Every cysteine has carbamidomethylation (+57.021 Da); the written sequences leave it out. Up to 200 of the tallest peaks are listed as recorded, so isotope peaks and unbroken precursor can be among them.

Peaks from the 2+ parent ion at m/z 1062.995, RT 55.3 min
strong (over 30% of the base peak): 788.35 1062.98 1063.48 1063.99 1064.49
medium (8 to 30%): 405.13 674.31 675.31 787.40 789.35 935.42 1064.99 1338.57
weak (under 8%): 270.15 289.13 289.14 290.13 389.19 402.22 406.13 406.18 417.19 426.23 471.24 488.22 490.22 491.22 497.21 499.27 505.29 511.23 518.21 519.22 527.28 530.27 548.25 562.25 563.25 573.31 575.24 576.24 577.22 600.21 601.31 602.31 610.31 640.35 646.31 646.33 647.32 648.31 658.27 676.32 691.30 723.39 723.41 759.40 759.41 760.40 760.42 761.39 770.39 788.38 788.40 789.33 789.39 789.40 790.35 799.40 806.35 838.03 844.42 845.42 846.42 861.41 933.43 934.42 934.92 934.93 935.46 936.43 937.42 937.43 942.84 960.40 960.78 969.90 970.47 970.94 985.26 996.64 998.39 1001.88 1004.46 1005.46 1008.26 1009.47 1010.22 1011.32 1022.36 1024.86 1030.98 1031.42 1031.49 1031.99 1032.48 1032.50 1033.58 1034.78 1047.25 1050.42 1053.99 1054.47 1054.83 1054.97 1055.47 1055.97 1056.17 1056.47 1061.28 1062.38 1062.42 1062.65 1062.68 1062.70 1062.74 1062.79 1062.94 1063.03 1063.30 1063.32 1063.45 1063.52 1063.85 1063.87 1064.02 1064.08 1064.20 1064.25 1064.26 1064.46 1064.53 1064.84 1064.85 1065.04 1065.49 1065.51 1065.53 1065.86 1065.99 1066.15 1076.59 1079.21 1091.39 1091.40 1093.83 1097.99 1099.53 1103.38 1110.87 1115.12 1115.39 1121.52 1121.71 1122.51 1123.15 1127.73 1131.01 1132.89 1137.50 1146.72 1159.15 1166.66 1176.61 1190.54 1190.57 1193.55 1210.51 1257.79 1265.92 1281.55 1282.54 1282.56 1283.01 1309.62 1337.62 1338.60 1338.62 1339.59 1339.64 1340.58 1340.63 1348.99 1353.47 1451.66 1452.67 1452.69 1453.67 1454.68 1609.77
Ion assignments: y2 +NR at 289.13, y3 +I at 402.22, y4 +C at 562.25, y5 +E at 691.30, y6 +P at 788.35, y7 +F at 935.42, y8 +W at 1121.52, y9 +C at 1281.55, y10 +G at 1338.57, y11 +L at 1451.66, y15(2+) at 934.42, b3 +WAM(ox) at 405.13, b4 +L at 518.21, b5 +G at 575.24, b6 +V at 674.31, b7 +L at 787.40, b8 +G at 844.42, b9 +C at 1004.46, b10 +W at 1190.54, b11 +F at 1337.62, a4 at 490.22, a6 at 646.31, a7 at 759.40, parent-17(2+) at 1054.97, b3 isotope at 406.13, b4 isotope at 519.22, b5 isotope at 576.24, b6 isotope at 675.31, b9 isotope at 1005.46, y9 isotope at 1282.54, y11 isotope at 1452.67
Hits:
* WAM(ox)LGVLGCWFPECINR (prob. 0.99)
Modifications: oxidation on M3
Calculated monoisotopic mass: 2123.9743 Da
Matched intensity: 25%
Bond coverage: 14 of 16
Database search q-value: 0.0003
Residues whose order the peaks leave open: W1-A2, N16-R17

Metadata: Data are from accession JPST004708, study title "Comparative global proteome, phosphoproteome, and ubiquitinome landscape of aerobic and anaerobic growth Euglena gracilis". Sample species: Euglena gracilis. Sample details: strain: NIES-48; material: cells; treatment: aerobic; medium: nitrogen-free modified Cramer-Myers medium pH 3.5; extract: K-epsilon-GG ubiquitin remnant peptide enrichment; method: timsTOF HT, 60 min gradient, DDA. Proteolytic enzyme: trypsin. Fragment m/z values are accurate only to about 0.5.